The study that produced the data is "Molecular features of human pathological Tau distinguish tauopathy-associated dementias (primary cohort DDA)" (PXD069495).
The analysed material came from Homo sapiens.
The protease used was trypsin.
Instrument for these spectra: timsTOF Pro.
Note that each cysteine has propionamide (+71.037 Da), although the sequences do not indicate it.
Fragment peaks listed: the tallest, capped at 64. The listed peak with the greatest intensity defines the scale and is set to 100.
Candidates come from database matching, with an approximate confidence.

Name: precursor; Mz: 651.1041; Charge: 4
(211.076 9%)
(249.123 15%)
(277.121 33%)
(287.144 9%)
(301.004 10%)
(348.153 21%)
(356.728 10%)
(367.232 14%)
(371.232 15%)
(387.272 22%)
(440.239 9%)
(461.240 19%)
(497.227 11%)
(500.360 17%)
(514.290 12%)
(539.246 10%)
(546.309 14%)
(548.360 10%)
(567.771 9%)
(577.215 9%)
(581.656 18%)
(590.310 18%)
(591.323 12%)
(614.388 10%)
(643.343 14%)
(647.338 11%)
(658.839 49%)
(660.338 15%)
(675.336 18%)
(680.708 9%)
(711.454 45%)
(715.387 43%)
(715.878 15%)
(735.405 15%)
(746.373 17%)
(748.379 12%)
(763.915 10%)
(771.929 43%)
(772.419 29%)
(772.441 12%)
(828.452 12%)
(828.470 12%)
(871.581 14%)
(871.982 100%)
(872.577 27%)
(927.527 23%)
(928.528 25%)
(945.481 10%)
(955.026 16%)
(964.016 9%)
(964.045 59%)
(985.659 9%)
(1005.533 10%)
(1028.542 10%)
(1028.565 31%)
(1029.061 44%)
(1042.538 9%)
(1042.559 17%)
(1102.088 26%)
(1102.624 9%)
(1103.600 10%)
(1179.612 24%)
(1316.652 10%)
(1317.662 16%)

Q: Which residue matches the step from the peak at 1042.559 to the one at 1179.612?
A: That is a gap of 137.053, so it matches histidine (H) (residue mass 137.059).

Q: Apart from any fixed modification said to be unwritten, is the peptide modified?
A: Yes, modified as follows: deamidation on N1.

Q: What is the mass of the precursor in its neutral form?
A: Multiplying (m/z − 1.00728) by 4 gives a neutral mass of 2600.387 Da.

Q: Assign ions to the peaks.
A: 387.272 (y3); 500.360 (y4); 711.454 (y6); 927.527 (y8); 1042.559 (y9); 1179.612 (y10); 590.310 (y10++); 1316.652 (y11); 658.839 (y11++); 715.387 (y12++); 771.929 (y13++); 828.470 (y14++); 871.982 (y15++); 581.656 (y15+++); 928.528 (y16++); 964.045 (y17++); 1028.565 (y18++); 1102.088 (y19++); 675.336 (b6); 746.373 (b7); 955.026 (y17-H2O++); 1042.538 (b10-NH3); 647.338 (a6); 249.123 (internal FE-CO); 277.121 (internal FE); 348.153 (internal FEA); 461.240 (internal LFEA); 1029.061 (y18++ M+1); 1317.662 (y11 M+1)

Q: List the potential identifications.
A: N(deam)AVLFEAISLIIHHDSEPNLLVR
Confidence: 0.85
Also possible: none of these, probability 0.15